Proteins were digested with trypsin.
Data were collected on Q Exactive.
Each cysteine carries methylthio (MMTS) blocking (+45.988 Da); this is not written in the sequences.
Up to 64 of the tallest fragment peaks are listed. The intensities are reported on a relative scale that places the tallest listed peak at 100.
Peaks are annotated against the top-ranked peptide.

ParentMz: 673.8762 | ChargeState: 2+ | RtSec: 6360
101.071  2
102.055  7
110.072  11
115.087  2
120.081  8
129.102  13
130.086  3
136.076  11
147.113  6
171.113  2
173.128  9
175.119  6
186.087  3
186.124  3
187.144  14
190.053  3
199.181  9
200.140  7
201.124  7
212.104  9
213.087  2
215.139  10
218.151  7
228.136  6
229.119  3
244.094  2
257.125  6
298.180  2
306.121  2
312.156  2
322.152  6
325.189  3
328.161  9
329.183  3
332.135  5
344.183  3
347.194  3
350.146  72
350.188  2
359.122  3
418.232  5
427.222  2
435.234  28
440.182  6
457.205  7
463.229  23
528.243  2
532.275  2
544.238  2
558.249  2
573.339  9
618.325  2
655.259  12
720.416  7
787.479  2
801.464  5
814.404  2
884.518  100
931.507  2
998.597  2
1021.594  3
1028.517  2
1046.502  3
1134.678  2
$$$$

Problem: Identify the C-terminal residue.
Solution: Arginine [R].

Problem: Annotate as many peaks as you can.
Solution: 101.071 is imm(Q) | 110.072 is imm(H) | 173.128 is internal IS-CO | 175.119 is y1 | 187.144 is internal TI-CO | 201.124 is internal IS | 213.087 is b2 | 215.139 is internal TI | 322.152 is a3 | 332.135 is b3-H2O | 350.146 is b3 | 435.234 is a4 | 463.229 is b4 | 573.339 is y5 | 787.479 is y7 | 884.518 is y8 | 1134.678 is y10

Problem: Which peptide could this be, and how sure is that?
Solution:
1) [-17.0265]-QTHIPTIPISTR (0.99)

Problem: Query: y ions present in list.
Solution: y1, y5, y7, y8 and y10.

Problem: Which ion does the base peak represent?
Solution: Ion: y8. m/z: 884.518. Corresponds to the last 8 residues (PTIPISTR), charge 1+.

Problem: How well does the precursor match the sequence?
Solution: Calc. m/z 673.8750, error +1.8 ppm.